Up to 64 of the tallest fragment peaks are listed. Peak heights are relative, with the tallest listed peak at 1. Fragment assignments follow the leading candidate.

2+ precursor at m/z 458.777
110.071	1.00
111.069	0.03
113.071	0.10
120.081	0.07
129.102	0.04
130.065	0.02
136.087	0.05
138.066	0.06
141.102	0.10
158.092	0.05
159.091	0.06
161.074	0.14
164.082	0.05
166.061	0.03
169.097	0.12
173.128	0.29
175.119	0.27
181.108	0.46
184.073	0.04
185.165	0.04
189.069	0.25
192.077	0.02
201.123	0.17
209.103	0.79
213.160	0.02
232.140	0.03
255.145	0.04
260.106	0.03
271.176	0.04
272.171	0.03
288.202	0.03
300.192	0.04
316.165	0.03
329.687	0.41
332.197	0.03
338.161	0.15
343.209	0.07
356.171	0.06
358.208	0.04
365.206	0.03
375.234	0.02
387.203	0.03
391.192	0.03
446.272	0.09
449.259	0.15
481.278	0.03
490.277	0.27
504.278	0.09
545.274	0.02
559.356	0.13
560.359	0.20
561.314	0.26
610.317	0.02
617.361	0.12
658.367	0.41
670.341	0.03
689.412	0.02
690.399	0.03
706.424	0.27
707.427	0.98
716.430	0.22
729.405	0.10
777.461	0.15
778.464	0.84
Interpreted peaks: 175.12 -> y1+ +R, 391.19 -> y3+ +TD, 504.28 -> y4+ +L, 617.36 -> y5+ +I, 716.43 -> y6+ +V, 201.12 -> b2+ +TV, 300.19 -> b3+ +V, 158.09 -> y1-NH3+, 173.13 -> a2+
Best candidate: TVVILTDR
Confidence: 0.90
Chemical formula: C40H73N11O13; Theoretical neutral mass: 915.5389 Da; From protein: Mitochondrial import inner membrane translocase subunit TIM50 (A0A0F7SPV7); Species: Phaffia rhodozyma; Observed mass: 915.539 Da; Stretches of unproven order: T1-V2, T6-D7
Probable co-eluting peptide: HAFLASLR, 2+, precursor 457.76. Ions: 209.10 -> b2+, 288.20 -> y2+, 356.17 -> b3+, 375.23 -> y3+, 446.27 -> y4+, 559.36 -> y5+, 706.42 -> y6+, 777.46 -> y7+

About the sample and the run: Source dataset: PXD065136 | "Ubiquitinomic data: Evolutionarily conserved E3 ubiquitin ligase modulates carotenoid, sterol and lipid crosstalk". Source organism: Phaffia rhodozyma. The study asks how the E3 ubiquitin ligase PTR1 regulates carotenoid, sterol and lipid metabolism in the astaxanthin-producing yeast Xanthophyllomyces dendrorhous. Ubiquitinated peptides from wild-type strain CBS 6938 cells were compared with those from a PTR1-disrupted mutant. Sample details: strain: CBS 6938; material: cells; time: 12 h culture; extract: K-ε-GG ubiquitin remnant peptide enrichment. enzyme=trypsin. Fragment spectra were generated by HCD and measured on Q Exactive HF-X.